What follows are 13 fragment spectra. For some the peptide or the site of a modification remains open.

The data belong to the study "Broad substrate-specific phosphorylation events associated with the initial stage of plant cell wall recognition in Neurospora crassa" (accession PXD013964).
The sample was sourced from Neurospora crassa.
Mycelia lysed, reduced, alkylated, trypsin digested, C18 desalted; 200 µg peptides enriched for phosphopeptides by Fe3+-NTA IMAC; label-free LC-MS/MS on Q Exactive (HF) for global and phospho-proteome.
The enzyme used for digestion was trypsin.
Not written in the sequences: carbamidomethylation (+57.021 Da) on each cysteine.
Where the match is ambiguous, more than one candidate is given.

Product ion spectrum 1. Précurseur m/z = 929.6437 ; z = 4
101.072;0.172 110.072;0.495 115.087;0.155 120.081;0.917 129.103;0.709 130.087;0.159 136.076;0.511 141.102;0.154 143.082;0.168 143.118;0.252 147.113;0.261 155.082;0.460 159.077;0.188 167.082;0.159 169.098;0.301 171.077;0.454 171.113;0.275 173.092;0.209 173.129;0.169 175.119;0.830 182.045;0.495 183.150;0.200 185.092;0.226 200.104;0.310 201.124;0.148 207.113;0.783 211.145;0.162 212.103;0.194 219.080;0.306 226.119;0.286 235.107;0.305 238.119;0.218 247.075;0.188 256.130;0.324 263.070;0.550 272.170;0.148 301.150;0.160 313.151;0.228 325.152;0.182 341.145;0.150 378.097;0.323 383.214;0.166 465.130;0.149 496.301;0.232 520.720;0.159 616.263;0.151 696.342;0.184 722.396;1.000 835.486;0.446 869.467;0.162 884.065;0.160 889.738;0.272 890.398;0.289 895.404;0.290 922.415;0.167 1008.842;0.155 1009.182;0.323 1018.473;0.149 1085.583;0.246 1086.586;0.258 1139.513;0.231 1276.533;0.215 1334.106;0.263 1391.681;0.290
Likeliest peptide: DM(ox)DSATAAGLPGTSSGEQSGGGHHPGSMS(ph)DIPEIAHR as its M+2 isotope, probability 0.50; or DM(ox)DSATAAGLPGTSSGEQSGGGHHPGS(ph)MSDIPEIAHR as its M+2 isotope, probability 0.40
The peaks do not settle the modification site.
Peak labels (best match): 175.119 y1, 383.214 y3, 496.301 y4, 722.396 y6, 835.486 y7, 263.070 b2, 378.097 b3, 465.130 b4, 616.263 y10-NH3^2, 1391.681 y13-H3PO4, 696.342 y13-H3PO4^2, 1334.106 y27-H3PO4^2, 200.104 int. AAG, 238.119 int. PGT-H2O, 256.130 int. PGT, 301.150 int. TAAG, 101.072 Imm-Q, 110.072 Imm-H

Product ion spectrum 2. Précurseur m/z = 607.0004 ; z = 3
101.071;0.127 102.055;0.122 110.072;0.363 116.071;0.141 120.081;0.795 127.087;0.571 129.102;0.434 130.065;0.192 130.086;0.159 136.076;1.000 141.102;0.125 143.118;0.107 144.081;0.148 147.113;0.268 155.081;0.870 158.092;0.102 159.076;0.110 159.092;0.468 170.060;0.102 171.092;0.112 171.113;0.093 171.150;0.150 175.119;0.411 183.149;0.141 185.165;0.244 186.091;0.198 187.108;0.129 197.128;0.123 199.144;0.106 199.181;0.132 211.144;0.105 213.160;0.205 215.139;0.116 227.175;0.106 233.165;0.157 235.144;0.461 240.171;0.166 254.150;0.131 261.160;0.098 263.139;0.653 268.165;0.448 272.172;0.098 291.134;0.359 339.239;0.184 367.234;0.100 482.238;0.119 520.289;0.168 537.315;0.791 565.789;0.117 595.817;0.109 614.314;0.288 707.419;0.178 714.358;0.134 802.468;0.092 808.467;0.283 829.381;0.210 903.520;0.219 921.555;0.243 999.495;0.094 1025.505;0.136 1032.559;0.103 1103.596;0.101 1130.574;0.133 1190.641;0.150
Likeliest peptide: GPLVVYSAETD(me)GKDLIK, probability 0.40; or GPLVVYSAETDGKD(me)LIK, probability 0.40; or GPLVVYSAETDGK(me)DLIK, probability 0.10
The peaks do not settle the modification site.
Peak labels (best match): 147.113 y1, 802.468 y7, 903.520 y8, 1032.559 y9, 1103.596 y10, 595.817 y11^2, 155.081 b2, 268.165 b3, 367.234 b4, 129.102 y1-H2O, 130.086 y1-NH3, 127.087 a2, 240.171 a3, 339.239 a4, 102.055 Imm-E, 136.076 Imm-Y

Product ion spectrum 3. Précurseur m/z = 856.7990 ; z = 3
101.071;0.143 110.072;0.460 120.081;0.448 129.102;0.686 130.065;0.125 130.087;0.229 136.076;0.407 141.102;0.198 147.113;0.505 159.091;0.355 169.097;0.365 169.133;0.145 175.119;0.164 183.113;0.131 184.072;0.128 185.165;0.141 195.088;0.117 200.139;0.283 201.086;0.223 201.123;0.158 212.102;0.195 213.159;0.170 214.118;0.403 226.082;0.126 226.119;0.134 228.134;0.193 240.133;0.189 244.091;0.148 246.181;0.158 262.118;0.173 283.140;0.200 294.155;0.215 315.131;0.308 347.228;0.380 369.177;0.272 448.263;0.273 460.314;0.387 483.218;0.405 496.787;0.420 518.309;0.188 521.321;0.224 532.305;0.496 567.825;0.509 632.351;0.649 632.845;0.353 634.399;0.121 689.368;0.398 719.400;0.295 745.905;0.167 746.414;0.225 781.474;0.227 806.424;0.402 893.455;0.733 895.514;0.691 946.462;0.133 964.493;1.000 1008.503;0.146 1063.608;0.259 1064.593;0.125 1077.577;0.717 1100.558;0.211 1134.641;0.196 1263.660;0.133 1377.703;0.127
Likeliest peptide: KVGHVLFNPAAENILASSSGDLTVK as its M+1 isotope, probability 0.99
Modified residues: none; Elemental formula: C114H187N31O36; Monoisotopic mass: 2566.3755 Da; Share of listed intensity explained: 77%
Peak labels: 147.113 y1, 246.181 y2, 347.228 y3, 460.314 y4, 719.400 y7, 806.424 y8, 893.455 y9, 964.493 y10, 1077.577 y11, 521.321 b5, 634.399 b6, 781.474 b7, 895.514 b8, 448.263 b8^2, 496.787 b9^2, 1063.608 b10, 532.305 b10^2, 1134.641 b11, 567.825 b11^2, 689.368 b13^2, 745.905 b14^2, 129.102 y1-H2O, 130.087 y1-NH3, 141.102 int. PA-CO, 169.097 int. PA, 183.113 int. TV-H2O, 185.165 int. VL-CO, 195.088 int. GH, 200.139 int. NI-CO, 201.086 int. AE, 201.123 int. TV, 212.102 int. NP, 213.159 int. VL, 226.082 int. EN-H2O, 228.134 int. NI, 240.133 int. PAA, 244.091 int. EN, 262.118 int. FN, 283.140 int. NPA, 294.155 int. VGH, 315.131 int. AEN, 369.177 int. PAAE, 483.218 int. PAAEN, 110.072 Imm-H, 120.081 Imm-F

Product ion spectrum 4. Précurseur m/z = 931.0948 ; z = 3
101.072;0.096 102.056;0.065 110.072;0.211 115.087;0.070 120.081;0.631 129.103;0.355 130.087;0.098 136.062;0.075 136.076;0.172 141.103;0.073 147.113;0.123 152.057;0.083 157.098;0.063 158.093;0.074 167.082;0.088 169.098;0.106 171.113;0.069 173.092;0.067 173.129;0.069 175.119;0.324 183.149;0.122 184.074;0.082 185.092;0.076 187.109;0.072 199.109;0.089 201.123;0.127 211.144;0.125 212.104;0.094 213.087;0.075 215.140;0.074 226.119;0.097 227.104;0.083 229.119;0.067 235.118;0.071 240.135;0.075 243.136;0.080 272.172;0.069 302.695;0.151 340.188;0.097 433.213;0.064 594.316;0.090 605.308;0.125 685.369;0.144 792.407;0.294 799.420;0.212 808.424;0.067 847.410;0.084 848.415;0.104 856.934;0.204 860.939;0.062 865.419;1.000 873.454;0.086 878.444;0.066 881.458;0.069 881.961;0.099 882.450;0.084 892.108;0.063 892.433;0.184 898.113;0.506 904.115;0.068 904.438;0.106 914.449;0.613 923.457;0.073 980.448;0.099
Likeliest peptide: FSTELERPARLS(ph)LDDDPYGTGSAGR as its M+1 isotope, probability 0.70; or FS(ph)TELERPARLSLDDDPYGTGSAGR as its M+1 isotope, probability 0.15; or FST(ph)ELERPARLSLDDDPYGTGSAGR as its M+1 isotope, probability 0.05
The peaks do not settle the modification site.
Peak labels (best match): 175.119 y1, 605.308 y7, 865.419 y9, 433.213 y9^2, 980.448 y10, 594.316 b10^2, 848.415 b14^2, 158.093 y1-NH3, 847.410 y9-H2O, 685.369 b12-H3PO4^2, 799.420 b14-H3PO4^2, 856.934 b15-H3PO4^2, 914.449 b16-H3PO4^2, 898.113 prec-H3PO4^3, 141.103 int. PA-CO, 169.098 int. PA, 185.092 int. DP-CO, 201.123 int. LD-CO, 213.087 int. DP, 215.140 int. EL-CO, 229.119 int. LD, 243.136 int. EL, 102.056 Imm-E, 120.081 Imm-F, 136.076 Imm-Y

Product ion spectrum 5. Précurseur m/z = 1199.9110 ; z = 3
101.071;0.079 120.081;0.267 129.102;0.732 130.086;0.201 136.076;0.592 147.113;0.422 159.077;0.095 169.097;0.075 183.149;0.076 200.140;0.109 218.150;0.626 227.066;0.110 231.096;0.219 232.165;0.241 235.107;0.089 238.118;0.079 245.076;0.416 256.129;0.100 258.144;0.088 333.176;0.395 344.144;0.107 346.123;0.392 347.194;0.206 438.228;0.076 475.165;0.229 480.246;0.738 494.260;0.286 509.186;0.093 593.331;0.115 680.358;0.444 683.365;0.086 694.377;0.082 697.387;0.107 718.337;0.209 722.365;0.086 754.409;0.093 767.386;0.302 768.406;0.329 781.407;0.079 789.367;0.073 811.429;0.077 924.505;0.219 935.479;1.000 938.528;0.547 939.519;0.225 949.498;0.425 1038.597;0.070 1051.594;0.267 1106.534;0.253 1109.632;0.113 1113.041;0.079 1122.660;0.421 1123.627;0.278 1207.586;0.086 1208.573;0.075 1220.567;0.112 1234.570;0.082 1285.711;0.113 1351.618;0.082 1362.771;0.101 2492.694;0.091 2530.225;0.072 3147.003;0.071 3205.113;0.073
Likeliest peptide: unassigned

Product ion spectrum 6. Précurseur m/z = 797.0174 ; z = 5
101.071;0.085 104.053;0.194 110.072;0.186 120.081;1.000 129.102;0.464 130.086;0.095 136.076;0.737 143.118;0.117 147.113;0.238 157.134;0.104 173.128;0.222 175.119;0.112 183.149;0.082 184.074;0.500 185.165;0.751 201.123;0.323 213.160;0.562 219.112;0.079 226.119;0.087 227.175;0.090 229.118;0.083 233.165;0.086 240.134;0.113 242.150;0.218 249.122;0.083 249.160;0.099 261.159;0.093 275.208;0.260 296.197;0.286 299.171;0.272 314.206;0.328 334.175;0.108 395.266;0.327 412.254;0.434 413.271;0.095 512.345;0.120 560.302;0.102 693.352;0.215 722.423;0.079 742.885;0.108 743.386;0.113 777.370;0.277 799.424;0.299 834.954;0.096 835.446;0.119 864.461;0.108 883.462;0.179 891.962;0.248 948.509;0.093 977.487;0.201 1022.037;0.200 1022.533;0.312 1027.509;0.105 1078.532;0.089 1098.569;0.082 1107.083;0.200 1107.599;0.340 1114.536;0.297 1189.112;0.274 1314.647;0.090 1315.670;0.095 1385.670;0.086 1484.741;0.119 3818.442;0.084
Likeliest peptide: IVTVVEQTMDGTSGALYGIFLNALVASLHTVGGGESDKK as its M+3 isotope, probability 0.85
Modified residues: none; Elemental formula: C175H285N45O58S; Monoisotopic mass: 3977.0456 Da; Share of listed intensity explained: 78%
Peak labels: 147.113 y1, 275.208 y2, 777.370 y8, 977.487 y10, 1114.536 y11, 1314.647 y13, 693.352 y14^2, 1484.741 y15, 742.885 y15^2, 799.424 y16^2, 834.954 y17^2, 891.962 y18^2, 948.509 y19^2, 1022.037 y20^2, 1107.083 y22^2, 213.160 b2, 314.206 b3, 413.271 b4, 512.345 b5, 129.102 y1-H2O, 130.086 y1-NH3, 883.462 y18-NH3^2, 296.197 b3-H2O, 395.266 b4-H2O, 1098.569 b10-H2O, 185.165 a2, 173.128 int. VT-CO, 201.123 int. VT, 229.118 int. VE, 233.165 int. IF-CO, 242.150 int. GAL, 261.159 int. IF, 299.171 int. LNA, 334.175 int. LYG, 412.254 int. LNAL, 101.071 Imm-Q, 104.053 Imm-M, 110.072 Imm-H, 120.081 Imm-F, 136.076 Imm-Y, 743.386 y15^2 13C, 1022.533 y20^2 13C

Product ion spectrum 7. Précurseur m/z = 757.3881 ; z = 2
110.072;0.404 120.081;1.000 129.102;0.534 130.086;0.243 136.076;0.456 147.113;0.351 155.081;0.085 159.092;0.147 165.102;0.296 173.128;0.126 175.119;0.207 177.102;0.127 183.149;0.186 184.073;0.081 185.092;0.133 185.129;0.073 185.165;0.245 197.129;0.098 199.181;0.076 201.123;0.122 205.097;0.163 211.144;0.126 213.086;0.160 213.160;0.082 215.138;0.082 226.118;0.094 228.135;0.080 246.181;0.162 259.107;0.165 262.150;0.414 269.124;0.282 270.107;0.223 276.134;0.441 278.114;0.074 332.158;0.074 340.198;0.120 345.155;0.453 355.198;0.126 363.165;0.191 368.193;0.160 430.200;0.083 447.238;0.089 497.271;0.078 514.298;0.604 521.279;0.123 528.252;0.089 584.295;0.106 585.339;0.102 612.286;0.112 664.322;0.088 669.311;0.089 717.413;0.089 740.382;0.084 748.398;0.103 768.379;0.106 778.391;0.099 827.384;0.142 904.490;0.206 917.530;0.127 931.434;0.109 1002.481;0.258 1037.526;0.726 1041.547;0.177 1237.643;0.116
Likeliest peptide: FQSLPIYSISDSR as its M+1 isotope, probability 0.99
Modified residues: none; Elemental formula: C68H105N17O22; Monoisotopic mass: 1511.7620 Da; Share of listed intensity explained: 35%
Peak labels: 175.119 y1, 262.150 y2, 664.322 y6, 827.384 y7, 1037.526 y9, 1237.643 y11, 276.134 b2, 363.165 b3, 259.107 b2-NH3, 345.155 b3-H2O, 120.081 Imm-F, 136.076 Imm-Y

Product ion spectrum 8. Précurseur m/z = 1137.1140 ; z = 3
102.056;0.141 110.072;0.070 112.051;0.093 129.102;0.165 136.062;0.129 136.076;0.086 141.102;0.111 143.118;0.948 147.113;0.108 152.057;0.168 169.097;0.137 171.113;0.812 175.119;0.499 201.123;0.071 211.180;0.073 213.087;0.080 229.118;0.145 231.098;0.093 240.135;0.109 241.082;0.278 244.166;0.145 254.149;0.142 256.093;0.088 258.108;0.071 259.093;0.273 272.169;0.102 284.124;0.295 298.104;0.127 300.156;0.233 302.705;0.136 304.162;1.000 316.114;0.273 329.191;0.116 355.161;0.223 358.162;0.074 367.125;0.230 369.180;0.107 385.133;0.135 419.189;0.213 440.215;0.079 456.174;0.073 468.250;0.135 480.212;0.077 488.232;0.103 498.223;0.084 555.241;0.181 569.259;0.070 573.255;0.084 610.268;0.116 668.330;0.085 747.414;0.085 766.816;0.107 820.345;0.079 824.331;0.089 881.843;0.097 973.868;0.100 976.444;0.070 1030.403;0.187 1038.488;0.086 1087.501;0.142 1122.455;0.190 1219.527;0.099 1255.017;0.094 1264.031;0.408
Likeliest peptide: AVEEGSLPADALLS(ph)DDDES(ph)DAGDRTANDDER as its M+1 isotope, probability 0.70; or AVEEGS(ph)LPADALLSDDDES(ph)DAGDRTANDDER as its M+1 isotope, probability 0.20
The peaks do not settle the modification site.
Peak labels (best match): 175.119 y1, 304.162 y2, 419.189 y3, 820.345 y7, 976.444 y8, 1219.527 y11, 610.268 y11^2, 171.113 b2, 300.156 b3, 573.255 b6, 480.212 y8-NH3^2, 766.816 y14-H3PO4^2, 824.331 y15-H3PO4^2, 881.843 y16-H3PO4^2, 555.241 b6-H2O, 668.330 b7-H2O, 143.118 a2, 141.102 int. PA-CO, 169.097 int. PA, 201.123 int. SL, 229.118 int. VE, 231.098 int. EE-CO, 241.082 int. EE-H2O, 258.108 int. ADA, 259.093 int. EE, 284.124 int. PAD, 298.104 int. EEG-H2O, 316.114 int. EEG, 329.191 int. RTA, 355.161 int. PADA, 358.162 int. VEE, 102.056 Imm-E

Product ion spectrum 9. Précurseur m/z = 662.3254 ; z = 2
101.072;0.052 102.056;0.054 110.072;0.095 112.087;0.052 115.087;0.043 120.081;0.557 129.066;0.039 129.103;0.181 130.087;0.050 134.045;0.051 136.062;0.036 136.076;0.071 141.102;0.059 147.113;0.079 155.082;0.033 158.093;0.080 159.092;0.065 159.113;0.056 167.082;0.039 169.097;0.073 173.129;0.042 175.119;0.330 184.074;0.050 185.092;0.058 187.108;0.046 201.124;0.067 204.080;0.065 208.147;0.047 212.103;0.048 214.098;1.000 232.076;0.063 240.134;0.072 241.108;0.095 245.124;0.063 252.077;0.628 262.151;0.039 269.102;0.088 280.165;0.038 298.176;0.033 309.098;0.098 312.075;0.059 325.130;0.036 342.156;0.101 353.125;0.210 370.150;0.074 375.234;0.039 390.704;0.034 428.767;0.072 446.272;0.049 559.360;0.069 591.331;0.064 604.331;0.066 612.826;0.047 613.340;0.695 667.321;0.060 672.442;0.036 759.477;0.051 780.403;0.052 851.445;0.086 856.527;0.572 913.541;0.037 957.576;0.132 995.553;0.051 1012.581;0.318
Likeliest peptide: S(ph)VAPWDIVISR as its M+1 isotope, probability 0.60
Peak labels: 175.119 y1, 262.151 y2, 375.234 y3, 158.093 y1-NH3, 245.124 y2-NH3, 169.097 b2-H3PO4, 240.134 b3-H3PO4, 112.087 Imm-R-NH3, 159.092 Imm-W

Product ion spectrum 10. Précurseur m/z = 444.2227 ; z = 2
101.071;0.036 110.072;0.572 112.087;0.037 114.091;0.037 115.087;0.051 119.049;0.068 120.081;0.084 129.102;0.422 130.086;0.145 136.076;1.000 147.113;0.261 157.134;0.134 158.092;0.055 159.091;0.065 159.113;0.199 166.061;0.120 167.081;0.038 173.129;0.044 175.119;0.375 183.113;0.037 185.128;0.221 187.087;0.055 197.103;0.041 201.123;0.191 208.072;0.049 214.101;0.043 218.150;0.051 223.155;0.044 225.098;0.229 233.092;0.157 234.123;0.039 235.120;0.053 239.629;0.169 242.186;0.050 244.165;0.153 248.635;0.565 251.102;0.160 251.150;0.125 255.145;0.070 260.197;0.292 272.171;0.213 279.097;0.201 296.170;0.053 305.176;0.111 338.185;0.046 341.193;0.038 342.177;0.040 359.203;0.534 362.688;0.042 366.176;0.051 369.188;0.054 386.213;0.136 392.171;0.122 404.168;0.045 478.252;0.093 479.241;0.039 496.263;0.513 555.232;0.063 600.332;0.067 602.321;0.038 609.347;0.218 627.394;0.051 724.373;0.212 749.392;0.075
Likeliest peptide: YDIHSPR, probability 0.99
Modified residues: none; Elemental formula: C39H58N12O12; Monoisotopic mass: 886.4297 Da; Precursor error: +1.3 ppm; Share of listed intensity explained: 60%
Peak labels: 175.119 y1, 272.171 y2, 359.203 y3, 496.263 y4, 248.635 y4^2, 609.347 y5, 305.176 y5^2, 724.373 y6, 362.688 y6^2, 279.097 b2, 158.092 y1-NH3, 255.145 y2-NH3, 341.193 y3-H2O, 342.177 y3-NH3, 478.252 y4-H2O, 479.241 y4-NH3, 239.629 y4-H2O^2, 296.170 y5-H2O^2, 251.102 a2, 197.103 int. HS-CO, 223.155 int. IH-CO, 225.098 int. HS, 251.150 int. IH, 366.176 int. DIH, 110.072 Imm-H, 112.087 Imm-R-NH3, 136.076 Imm-Y

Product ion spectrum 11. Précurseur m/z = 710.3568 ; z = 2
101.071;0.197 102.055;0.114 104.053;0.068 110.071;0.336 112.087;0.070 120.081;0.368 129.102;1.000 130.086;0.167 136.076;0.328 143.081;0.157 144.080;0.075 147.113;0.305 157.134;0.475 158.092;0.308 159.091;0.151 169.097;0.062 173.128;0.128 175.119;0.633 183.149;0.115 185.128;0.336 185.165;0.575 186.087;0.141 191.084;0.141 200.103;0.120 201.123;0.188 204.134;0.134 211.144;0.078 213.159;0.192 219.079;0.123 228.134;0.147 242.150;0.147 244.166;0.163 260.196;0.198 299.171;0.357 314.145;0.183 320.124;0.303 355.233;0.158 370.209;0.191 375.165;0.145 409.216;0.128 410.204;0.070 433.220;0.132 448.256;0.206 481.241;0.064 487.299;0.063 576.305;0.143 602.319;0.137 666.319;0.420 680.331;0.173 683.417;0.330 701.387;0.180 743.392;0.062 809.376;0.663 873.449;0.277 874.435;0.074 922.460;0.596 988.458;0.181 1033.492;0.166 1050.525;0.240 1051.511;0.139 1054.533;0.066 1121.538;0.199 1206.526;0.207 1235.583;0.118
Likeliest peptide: ALNAQLE(me)GAEYAR, probability 0.80; or ALNAQLEGAE(me)YAR, probability 0.10
The peaks do not settle the modification site.
Peak labels (best match): 175.119 y1, 409.216 y3, 666.319 y6, 809.376 y7, 922.460 y8, 1050.525 y9, 1121.538 y10, 1235.583 y11, 185.128 b2, 299.171 b3, 370.209 b4, 158.092 y1-NH3, 1033.492 y9-NH3, 481.241 b5-NH3, 157.134 a2, 314.145 int. NAQ, 101.071 Imm-Q, 102.055 Imm-E, 112.087 Imm-R-NH3, 136.076 Imm-Y

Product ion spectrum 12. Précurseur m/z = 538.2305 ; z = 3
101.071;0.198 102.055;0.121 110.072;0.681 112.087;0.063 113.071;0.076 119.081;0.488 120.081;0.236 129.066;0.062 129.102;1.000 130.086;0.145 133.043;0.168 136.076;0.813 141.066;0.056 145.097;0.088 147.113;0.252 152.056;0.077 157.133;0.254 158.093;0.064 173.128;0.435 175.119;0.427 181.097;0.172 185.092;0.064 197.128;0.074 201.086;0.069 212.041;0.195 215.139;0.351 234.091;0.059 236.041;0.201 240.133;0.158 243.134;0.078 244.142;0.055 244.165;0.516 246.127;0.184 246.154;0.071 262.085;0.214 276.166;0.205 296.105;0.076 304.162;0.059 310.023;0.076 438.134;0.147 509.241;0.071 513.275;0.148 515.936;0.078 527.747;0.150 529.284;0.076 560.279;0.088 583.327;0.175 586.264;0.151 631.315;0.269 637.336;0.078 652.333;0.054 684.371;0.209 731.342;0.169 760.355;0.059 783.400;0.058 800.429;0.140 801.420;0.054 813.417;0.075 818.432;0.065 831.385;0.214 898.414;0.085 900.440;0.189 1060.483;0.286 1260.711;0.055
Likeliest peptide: no reliable match

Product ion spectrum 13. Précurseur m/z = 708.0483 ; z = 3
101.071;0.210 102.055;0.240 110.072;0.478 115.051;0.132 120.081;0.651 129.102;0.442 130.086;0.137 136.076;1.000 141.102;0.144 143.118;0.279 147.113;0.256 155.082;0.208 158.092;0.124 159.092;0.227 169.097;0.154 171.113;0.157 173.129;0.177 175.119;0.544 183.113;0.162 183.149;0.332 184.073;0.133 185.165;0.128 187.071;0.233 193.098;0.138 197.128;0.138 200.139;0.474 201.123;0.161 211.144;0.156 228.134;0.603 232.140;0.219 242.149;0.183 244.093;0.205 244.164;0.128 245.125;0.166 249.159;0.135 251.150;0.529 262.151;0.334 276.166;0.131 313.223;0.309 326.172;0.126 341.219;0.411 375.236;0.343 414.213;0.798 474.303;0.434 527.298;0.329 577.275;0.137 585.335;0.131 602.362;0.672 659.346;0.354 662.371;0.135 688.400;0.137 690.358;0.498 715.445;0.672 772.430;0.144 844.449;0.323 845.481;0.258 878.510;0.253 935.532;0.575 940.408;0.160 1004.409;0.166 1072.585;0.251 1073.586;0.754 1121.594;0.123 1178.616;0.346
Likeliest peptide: LHYIYPGVGGEGYLQVISR as its M+1 isotope, probability 0.99
Modified residues: none; Elemental formula: C99H149N25O27; Monoisotopic mass: 2120.1055 Da; Share of listed intensity explained: 65%
Peak labels: 175.119 y1, 262.151 y2, 375.236 y3, 474.303 y4, 602.362 y5, 715.445 y6, 878.510 y7, 935.532 y8, 1121.594 y10, 1178.616 y11, 251.150 b2, 414.213 b3, 527.298 b4, 690.358 b5, 158.092 y1-NH3, 245.125 y2-NH3, 585.335 y5-NH3, 659.346 y13-NH3^2, 662.371 a5, 115.051 int. GG, 155.082 int. PG, 173.129 int. IS-CO, 183.113 int. IS-H2O, 187.071 int. GE, 200.139 int. QV-CO, 201.123 int. IS, 228.134 int. QV, 242.149 int. LQ, 244.093 int. GGE, 341.219 int. LQV, 577.275 int. HYIY, 101.071 Imm-Q, 102.055 Imm-E, 110.072 Imm-H, 136.076 Imm-Y